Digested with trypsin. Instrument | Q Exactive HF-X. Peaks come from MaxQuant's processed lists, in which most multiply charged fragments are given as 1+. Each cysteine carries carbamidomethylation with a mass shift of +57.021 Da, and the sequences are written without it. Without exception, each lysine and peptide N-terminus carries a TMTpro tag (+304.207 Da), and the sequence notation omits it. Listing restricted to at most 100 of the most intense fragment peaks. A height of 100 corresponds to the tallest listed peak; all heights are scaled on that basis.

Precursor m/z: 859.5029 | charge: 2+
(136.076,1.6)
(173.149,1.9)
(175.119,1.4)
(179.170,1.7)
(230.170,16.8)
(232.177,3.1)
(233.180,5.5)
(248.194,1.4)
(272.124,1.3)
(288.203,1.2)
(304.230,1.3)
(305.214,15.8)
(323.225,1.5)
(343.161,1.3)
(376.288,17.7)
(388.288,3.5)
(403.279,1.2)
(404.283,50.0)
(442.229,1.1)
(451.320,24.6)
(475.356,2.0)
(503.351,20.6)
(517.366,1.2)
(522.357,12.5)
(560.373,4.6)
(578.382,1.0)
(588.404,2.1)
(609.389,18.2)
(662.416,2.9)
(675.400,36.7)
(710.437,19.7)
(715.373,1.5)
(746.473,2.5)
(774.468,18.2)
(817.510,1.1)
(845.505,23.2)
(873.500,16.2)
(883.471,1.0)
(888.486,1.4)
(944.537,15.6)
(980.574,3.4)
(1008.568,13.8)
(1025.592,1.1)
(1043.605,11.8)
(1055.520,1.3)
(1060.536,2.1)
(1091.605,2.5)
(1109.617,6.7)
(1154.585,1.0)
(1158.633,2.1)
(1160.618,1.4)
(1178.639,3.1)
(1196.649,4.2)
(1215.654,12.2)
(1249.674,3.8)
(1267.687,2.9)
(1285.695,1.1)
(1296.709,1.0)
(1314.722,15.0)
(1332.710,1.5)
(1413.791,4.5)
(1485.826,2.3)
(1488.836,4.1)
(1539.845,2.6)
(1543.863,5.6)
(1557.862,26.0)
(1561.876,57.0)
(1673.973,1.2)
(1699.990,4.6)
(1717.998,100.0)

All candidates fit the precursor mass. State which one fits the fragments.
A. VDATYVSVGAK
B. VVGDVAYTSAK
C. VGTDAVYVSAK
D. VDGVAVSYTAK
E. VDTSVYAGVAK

B, peptide VVGDVAYTSAK. The matched b and y ions number 6 for A, 20 for B, 8 for C, 10 for D and 6 for E.

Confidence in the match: 99%
Ions assigned:
y1+ +K	451.320
y2+ +A	522.357
y3+ +S	609.389
y4+ +T	710.437
y5+ +Y	873.500
y6+ +A	944.537
y7+ +V	1043.605
y8+ +D	1158.633
y9+ +G	1215.654
y10+ +V	1314.722
b1+ +V	404.283
b2+ +V	503.351
b3+ +G	560.373
b4+ +D	675.400
b5+ +V	774.468
b6+ +A	845.505
b7+ +Y	1008.568
b8+ +T	1109.617
b9+ +S	1196.649
b10+ +A	1267.687
y7-H2O+	1025.592
y10-H2O+	1296.709
b8-H2O+	1091.605
b9-H2O+	1178.639
b10-H2O+	1249.674
a1+	376.288
a2+	475.356
a5+	746.473
a6+	817.510
a7+	980.574
parent+	1717.998
int VGD	272.124
int GDVA	343.161
immonium Y	136.076
whole tag	305.214